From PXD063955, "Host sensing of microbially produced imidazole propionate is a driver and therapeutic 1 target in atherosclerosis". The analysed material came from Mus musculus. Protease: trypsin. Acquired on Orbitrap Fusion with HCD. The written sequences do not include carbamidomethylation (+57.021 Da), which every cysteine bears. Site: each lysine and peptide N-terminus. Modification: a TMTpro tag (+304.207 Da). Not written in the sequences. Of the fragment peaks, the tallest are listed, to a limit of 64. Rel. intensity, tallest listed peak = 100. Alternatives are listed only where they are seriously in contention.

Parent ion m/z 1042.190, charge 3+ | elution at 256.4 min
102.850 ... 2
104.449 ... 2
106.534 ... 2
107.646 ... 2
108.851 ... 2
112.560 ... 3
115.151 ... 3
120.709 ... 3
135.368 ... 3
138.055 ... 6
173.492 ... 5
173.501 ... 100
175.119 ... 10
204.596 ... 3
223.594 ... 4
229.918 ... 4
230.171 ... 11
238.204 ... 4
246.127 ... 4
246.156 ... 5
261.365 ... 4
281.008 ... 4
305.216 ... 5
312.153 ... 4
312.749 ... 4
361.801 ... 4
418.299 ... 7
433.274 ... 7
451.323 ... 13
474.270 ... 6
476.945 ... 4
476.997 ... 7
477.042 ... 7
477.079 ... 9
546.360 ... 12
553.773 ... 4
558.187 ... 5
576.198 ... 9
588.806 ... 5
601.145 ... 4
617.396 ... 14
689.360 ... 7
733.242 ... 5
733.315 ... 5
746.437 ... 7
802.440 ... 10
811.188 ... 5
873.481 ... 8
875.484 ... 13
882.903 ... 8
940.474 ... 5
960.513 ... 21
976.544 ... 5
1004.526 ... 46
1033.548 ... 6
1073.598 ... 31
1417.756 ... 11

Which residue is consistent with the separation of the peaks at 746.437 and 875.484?
The match is glutamate (E): gap 129.047, residue mass 129.043.

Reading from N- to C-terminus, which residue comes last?
Arginine, written R.

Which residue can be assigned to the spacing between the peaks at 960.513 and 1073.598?
A difference of 113.085 is observed; it matches leucine or isoleucine (L/I), residue mass 113.084.

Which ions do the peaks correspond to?
175.119 y1, 246.156 y2, 305.216 tag ion, 433.274 b1, 474.270 y4, 546.360 b2, 576.198 int(PM[+15.9949]DTD), 617.396 b3, 689.360 y6, 746.437 b4, 802.440 y7, 873.481 y8, 875.484 b5, 960.513 y9, 1004.526 b6, 1073.598 y10

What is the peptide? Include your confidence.
1) QLAEEEPM[+15.9949]DTDQGSTVLSAIQSEVAR [90%]

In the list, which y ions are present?
y1, y2, y4, y6, y7, y8, y9 and y10.

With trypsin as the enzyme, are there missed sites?
Missed sites: 0.

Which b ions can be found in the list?
b1, b2, b3, b4, b5 and b6.